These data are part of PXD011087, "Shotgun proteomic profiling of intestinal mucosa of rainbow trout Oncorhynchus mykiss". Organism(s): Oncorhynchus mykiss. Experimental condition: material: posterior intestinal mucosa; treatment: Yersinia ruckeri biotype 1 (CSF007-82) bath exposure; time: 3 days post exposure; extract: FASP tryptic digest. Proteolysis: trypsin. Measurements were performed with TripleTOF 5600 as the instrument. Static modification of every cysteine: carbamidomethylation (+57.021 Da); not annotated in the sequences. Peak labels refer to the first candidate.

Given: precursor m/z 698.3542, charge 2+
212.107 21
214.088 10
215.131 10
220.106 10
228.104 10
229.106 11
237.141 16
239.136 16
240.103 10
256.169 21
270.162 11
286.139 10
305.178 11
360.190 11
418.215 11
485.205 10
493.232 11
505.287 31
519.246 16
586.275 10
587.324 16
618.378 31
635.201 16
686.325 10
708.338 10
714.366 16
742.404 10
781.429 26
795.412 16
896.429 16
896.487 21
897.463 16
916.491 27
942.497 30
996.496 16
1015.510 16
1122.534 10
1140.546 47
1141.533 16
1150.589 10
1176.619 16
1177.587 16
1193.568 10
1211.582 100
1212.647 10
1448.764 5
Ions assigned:
m/z 305.178: y3
m/z 618.378: y6
m/z 896.487: y8
m/z 1140.546: y10
m/z 1211.582: y11
m/z 256.169: b3
m/z 1122.534: y10-H2O
m/z 1193.568: y11-H2O
m/z 493.232: int(DYLT)
Potential peptides:
  ALADEDYLTVTGK	probable, 90%
Modified residues: none | Molecular formula: C61H98N14O23 | Theoretical neutral mass: 1394.6929 Da | Precursor error: +0.7 ppm | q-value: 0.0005 | Measured neutral mass: 1394.694 Da